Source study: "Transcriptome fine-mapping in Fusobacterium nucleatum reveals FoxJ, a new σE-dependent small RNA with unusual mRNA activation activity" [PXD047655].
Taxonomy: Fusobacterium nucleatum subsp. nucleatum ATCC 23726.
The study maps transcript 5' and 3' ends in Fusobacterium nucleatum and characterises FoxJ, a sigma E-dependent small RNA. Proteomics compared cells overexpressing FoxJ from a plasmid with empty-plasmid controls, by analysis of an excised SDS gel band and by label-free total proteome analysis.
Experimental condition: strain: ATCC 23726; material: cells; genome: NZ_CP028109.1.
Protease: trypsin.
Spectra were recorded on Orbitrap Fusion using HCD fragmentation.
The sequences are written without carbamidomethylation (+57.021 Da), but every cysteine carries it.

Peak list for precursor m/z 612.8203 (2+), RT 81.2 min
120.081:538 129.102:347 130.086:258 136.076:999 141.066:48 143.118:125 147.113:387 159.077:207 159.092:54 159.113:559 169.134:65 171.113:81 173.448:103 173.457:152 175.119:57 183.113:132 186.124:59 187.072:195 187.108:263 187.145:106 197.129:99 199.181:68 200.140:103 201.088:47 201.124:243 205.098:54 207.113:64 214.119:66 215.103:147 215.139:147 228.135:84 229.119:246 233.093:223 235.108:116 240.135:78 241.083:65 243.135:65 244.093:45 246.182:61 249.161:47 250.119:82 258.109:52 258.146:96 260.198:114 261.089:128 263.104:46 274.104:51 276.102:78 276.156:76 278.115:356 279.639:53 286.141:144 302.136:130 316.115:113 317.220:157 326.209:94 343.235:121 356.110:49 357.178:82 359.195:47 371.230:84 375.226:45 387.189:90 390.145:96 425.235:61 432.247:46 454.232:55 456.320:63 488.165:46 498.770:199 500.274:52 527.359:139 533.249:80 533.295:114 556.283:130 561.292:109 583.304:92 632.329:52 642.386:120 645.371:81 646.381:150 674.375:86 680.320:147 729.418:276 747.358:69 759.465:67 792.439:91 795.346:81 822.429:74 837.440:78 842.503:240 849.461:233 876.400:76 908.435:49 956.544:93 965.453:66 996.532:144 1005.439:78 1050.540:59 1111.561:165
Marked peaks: 147.113 -> y1; 260.198 -> y2; 317.220 -> y3; 432.247 -> y4; 645.371 -> y6; 792.439 -> y7; 849.461 -> y8; 425.235 -> y8++; 996.532 -> y9; 498.770 -> y9++; 1111.561 -> y10; 556.283 -> y10++; 229.119 -> b2; 908.435 -> b8; 965.453 -> b9; 129.102 -> y1-H2O; 130.086 -> y1-NH3; 201.124 -> a2; 286.141 -> internal N(+0.98)GI; 120.081 -> imm. F
Peptide call: IDFGFGRN(+0.98)GIK
Conf.: 0.99
Molecular formula: C56H85N15O16; Mass error: -3.1 ppm; Intensity explained: 29%; Bonds covered: 9 of 10; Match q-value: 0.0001; From protein: Putative alanine racemase (HMPREF0397_1525, D5RE90); Taxon: Fusobacterium nucleatum; Neutral mass: 1223.626 Da